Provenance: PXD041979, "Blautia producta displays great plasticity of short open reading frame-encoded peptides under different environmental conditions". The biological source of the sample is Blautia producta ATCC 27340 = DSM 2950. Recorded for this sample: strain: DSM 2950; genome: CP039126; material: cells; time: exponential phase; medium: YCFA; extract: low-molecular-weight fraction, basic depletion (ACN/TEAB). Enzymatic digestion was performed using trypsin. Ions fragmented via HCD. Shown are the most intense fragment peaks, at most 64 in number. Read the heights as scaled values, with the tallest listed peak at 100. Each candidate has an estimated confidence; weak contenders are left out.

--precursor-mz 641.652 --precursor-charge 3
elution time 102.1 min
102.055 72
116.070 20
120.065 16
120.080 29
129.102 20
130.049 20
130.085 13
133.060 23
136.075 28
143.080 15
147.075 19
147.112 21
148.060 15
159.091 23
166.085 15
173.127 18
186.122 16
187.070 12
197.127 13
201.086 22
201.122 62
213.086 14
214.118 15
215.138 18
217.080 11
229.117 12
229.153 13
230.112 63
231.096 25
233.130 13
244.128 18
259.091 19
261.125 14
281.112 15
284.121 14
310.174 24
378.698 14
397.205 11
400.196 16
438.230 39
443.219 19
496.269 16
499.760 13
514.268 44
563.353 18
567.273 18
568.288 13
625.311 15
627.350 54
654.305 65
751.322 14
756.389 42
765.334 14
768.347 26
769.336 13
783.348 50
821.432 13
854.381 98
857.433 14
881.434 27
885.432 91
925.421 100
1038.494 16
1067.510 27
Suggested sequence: M[+15.9949]LGPVIEEIAAESEGAYK
Match probability: 0.99
Elemental formula: C84H135N19O30S; Theoretical neutral mass: 1921.9343 Da; Share of listed intensity explained: 61%; Bond coverage: 13 of 17; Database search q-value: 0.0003; Protein's organism: Blautia producta; Order not shown by the fragments: M1-L2, G3-V5, G15-A16
Fragment ions: 925.421 [y9+], 854.381 [y8+], 885.432 [b8+], 102.055 [imm E], 654.305 [y6+], 627.350 [b6+], 783.348 [y7+], 514.268 [b5+], 756.389 [b7+], 438.230 [y4+], 136.075 [imm Y], 231.096 [int. EE-CO], 310.174 [y2+], 201.086 [int. AE], 147.112 [y1+], 129.102 [y1-H2O+], 259.091 [int. EE], 147.075 [y2-NH3++], 563.353 [b6-CH4SO+], 567.273 [y5+], 1038.494 [y10+], 143.080 [int. AA], 765.334 [y7-H2O+], 857.433 [a8+], 261.125 [b2+], 233.130 [a2+], 821.432 [b8-CH4SO+], 197.127 [b2-CH4SO+], 130.085 [y1-NH3+], 187.070 [int. EG], 217.080 [int. ES]